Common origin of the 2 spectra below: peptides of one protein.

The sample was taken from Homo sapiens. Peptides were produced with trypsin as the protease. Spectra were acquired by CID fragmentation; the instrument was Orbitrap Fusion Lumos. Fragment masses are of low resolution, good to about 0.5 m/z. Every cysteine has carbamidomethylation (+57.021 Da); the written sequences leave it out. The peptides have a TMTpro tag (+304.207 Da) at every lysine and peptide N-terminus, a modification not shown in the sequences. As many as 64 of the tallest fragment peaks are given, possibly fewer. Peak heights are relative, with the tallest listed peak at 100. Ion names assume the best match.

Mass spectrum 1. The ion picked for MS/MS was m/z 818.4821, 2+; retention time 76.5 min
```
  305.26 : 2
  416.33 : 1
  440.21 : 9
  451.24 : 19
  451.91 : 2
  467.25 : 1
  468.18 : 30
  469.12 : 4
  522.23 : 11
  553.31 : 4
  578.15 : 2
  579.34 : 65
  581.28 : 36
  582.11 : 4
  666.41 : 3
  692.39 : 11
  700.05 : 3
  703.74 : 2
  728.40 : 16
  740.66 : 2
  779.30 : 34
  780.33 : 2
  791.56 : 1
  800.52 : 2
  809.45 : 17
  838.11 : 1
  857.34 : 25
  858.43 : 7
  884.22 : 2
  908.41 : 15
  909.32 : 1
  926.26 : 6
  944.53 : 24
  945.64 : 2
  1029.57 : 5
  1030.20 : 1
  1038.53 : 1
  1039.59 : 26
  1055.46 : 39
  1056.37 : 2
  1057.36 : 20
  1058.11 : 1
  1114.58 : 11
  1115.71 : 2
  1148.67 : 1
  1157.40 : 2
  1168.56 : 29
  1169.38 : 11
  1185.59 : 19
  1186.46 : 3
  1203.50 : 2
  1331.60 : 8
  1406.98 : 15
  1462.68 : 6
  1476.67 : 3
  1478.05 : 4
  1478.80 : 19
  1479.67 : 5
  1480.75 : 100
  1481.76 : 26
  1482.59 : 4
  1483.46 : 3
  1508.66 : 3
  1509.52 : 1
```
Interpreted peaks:
451.24 y1+ +K
522.23 y2+ +A
579.34 y3+ +G
692.39 y4+ +I
779.30 y5+ +S
908.41 y6+ +E
1055.46 y7+ +F
1168.56 y8+ +I
468.18 b1+ +Y
581.28 b2+ +I
728.40 b3+ +F
857.34 b4+ +E
944.53 b5+ +S
1057.36 b6+ +I
1114.58 b7+ +G
1185.59 b8+ +A
1039.59 b6-H2O+
440.21 a1+
553.31 a2+
1029.57 a6+
809.45 prec-H2O++
469.12 b1+ iso1
582.11 b2+ iso1
780.33 y5+ iso1
858.43 b4+ iso1
909.32 y6+ iso1
945.64 b5+ iso1
1056.37 y7+ iso1
1115.71 b7+ iso1
1169.38 y8+ iso1
1186.46 b8+ iso1
Potential peptides:
#1 YIFESIGAK | 99%

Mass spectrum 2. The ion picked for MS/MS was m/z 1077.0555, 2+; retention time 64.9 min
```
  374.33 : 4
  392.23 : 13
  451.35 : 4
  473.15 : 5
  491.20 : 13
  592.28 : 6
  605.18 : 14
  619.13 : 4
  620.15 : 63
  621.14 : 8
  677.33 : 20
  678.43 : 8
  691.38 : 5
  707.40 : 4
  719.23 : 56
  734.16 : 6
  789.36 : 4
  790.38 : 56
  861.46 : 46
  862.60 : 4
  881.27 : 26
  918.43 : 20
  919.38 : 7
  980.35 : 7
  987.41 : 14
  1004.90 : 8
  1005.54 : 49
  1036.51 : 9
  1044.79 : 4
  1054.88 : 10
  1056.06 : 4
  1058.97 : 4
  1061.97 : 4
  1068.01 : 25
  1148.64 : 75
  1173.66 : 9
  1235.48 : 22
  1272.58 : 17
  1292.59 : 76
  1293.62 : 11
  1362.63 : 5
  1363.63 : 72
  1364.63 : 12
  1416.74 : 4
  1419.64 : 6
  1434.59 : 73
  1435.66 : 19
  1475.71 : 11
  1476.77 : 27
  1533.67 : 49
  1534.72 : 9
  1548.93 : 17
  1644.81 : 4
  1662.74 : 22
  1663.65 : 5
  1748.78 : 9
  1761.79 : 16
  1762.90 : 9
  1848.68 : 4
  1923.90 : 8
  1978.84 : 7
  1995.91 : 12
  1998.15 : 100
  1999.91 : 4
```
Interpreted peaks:
605.18 y5+
734.16 y6+ +E
881.27 y7+ +F
980.35 y8+ +V
1148.64 y10+ +PA
1235.48 y11+ +S
1292.59 y12+ +G
1363.63 y13+ +A
1434.59 y14+ +A
1533.67 y15+ +V
1662.74 y16+ +E
1761.79 y17+ +V
392.23 b1+ +S
491.20 b2+ +V
620.15 b3+ +E
719.23 b4+ +V
790.38 b5+ +A
861.46 b6+ +A
918.43 b7+ +G
1005.54 b8+ +S
1173.66 b10+ +PA
1272.58 b11+ +V
1419.64 b12+ +F
1548.93 b13+ +E
1748.78 b15+ +AE
1978.84 b17+ +TE
1416.74 y14-H2O+
1644.81 y16-H2O+
473.15 b2-H2O+
987.41 b8-H2O+
592.28 a3+
691.38 a4+
1068.01 prec-H2O++
621.14 b3+ iso1
862.60 b6+ iso1
919.38 b7+ iso1
1293.62 y12+ iso1
1364.63 y13+ iso1
1435.66 y14+ iso1
1534.72 y15+ iso1
1663.65 y16+ iso1
1762.90 y17+ iso1
Potential peptides:
#1 SVEVAAGSPAVFEAETER | 99%

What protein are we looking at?
Myosin-binding protein C, cardiac-type (MYBPC3, Q14896).

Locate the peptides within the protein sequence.
SVEVAAGSPAVFEAETER (18-35), YIFESIGAK (410-418).

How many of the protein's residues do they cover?
2% coverage, from 27 of 1274 residues.